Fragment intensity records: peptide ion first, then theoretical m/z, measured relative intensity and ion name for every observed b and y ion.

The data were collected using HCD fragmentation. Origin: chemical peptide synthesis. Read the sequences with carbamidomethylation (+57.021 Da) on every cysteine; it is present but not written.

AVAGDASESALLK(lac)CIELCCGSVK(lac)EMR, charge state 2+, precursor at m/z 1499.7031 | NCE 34
175.119:100 [y1]|306.159:96 [y2]|435.202:80 [y3]|635.318:75 [y4]|859.379:67 [b10]

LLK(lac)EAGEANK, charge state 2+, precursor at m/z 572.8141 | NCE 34
147.113:15 [y1]|227.175:17 [b2]|261.156:18 [y2]|332.193:20 [y3]|427.292:23 [b3]
459.730:23 [y8(2+)]|461.235:6 [y4]|516.272:12 [y9(2+)]|518.257:28 [y5]|556.334:4 [b4]
589.294:55 [y6]|718.337:78 [y7]|813.435:2 [b7]|918.453:100 [y8]|1031.537:15 [y9]

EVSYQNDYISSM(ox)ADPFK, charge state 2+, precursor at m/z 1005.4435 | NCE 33
147.113:19 [y1]|229.118:23 [b2]|294.181:8 [y2]|316.150:16 [b3]|391.234:100 [y3]
506.261:15 [y4]|577.298:11 [y5]|721.315:8 [b6]|724.333:7 [y6]|811.365:19 [y7]
898.398:64 [y8]|1011.482:30 [y9]|1174.545:17 [y10]|1289.572:17 [y11]|1403.615:25 [y12]
1531.673:10 [y13]

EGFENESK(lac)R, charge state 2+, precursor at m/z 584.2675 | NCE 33
175.119:26 [y1]|187.071:17 [b2]|334.140:8 [b3]|353.180:1 [y5(2+)]|375.235:13 [y2]
417.701:1 [y6(2+)]|462.267:62 [y3]|463.182:2 [b4]|491.235:2 [y7(2+)]|577.225:1 [b5]
591.310:46 [y4]|705.353:100 [y5]|834.395:59 [y6]|981.464:11 [y7]|1038.485:9 [y8]

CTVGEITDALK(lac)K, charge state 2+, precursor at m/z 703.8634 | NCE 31
147.113:46 [y1]|347.229:44 [y2]|418.175:25 [b4]|430.758:1 [y7(2+)]|460.313:10 [y3]
531.350:20 [y4]|547.218:1 [b5]|623.848:3 [y11(2+)]|646.377:37 [y5]|747.425:43 [y6]
860.509:39 [y7]|876.377:3 [b8]|989.551:23 [y8]|1046.573:100 [y9]|1060.498:1 [b10]
1145.641:43 [y10]|1246.689:3 [y11]|1260.614:3 [b11]

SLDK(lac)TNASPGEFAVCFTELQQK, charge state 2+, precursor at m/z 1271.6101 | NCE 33
147.113:39 [y1]|201.123:56 [b2]|316.150:100 [b3]|403.230:39 [y3]|516.314:56 [y4]
746.404:36 [y6]|802.394:90 [b7]|893.473:46 [y7]

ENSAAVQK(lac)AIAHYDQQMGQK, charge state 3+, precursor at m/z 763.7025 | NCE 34
147.113:40 [y1]|244.093:52 [b2]|275.171:11 [y2]|331.125:25 [b3]|332.193:62 [y3]
402.162:7 [b4]|463.233:41 [y4]|473.199:7 [b5]|567.753:21 [y9(2+)]|591.292:17 [y5]
603.272:17 [y10(2+)]|659.814:12 [y11(2+)]|695.333:25 [y12(2+)]|719.350:35 [y6]|795.391:43 [y13(2+)]
834.377:45 [y7]|859.420:34 [y14(2+)]|900.442:6 [b8]|908.954:49 [y15(2+)]|944.473:47 [y16(2+)]
971.479:4 [b9]|979.991:12 [y17(2+)]|997.441:67 [y8]|1023.507:18 [y18(2+)]|1134.500:89 [y9]
1205.537:100 [y10]|1292.659:13 [b12]|1318.621:43 [y11]|1389.658:40 [y12]|1589.774:18 [y13]

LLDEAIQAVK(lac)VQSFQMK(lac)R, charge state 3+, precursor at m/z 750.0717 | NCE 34
175.119:76 [y1]|227.175:22 [b2]|342.202:14 [b3]|375.235:22 [y2]|506.276:33 [y3]
542.282:35 [b5]|634.334:31 [y4]|655.366:21 [b6]|781.403:48 [y5]|783.425:10 [b7]
854.462:20 [b8]|868.435:85 [y6]|953.530:20 [b9]|996.493:100 [y7]|1095.562:72 [y8]
1295.678:32 [y9]|1465.783:12 [y11]